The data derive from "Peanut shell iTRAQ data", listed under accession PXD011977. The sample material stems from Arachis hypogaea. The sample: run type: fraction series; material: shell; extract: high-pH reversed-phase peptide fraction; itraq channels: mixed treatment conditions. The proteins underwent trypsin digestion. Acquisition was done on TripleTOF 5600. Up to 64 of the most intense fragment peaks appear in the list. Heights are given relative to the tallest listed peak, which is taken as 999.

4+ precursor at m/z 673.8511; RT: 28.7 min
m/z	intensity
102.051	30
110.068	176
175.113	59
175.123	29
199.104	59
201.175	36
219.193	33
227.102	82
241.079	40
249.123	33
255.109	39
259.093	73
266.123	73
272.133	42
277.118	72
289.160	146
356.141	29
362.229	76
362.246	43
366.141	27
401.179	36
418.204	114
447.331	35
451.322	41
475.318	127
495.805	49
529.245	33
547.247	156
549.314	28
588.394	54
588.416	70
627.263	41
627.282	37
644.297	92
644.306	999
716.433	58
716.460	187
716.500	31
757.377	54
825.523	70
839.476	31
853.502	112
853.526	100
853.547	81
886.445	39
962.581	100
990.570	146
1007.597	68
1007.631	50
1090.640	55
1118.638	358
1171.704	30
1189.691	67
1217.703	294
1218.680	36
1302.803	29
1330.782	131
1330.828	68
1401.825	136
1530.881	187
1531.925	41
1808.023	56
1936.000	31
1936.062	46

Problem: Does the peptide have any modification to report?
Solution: Modified: yes (an iTRAQ 8-plex tag on the N-terminus).

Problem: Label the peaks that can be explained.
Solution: 227.102 internal PE | 249.123 internal EF-CO | 259.093 internal EE | 266.123 internal QH | 272.133 y2-NH3 | 277.118 internal EF | 289.160 y2 | 362.229 b1 | 401.179 y3-NH3 | 418.204 y3 | 447.331 a2 | 475.318 b2 | 529.245 y4-H2O | 547.247 y4 | 588.394 b3 | 627.282 y5-NH3 | 644.297 y5 | 716.460 b4 | 757.377 y6 | 825.523 a5 | 839.476 b12++ | 853.526 b5 | 962.581 a6 | 990.570 b6 | 1090.640 a7 | 1118.638 b7 | 1217.703 b8 | 1330.782 b9 | 1401.825 b10 | 1530.881 b11 | 1936.000 b14

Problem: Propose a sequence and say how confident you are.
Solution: (+304.21)-GILQHHQVIAEFEEIPEENR (high, 99%)

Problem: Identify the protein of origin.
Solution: Sucrose synthase (Ahy_A01g001757, A0A445EPP4), residues 40 to 59 (not unique: other genes encoding it, 1).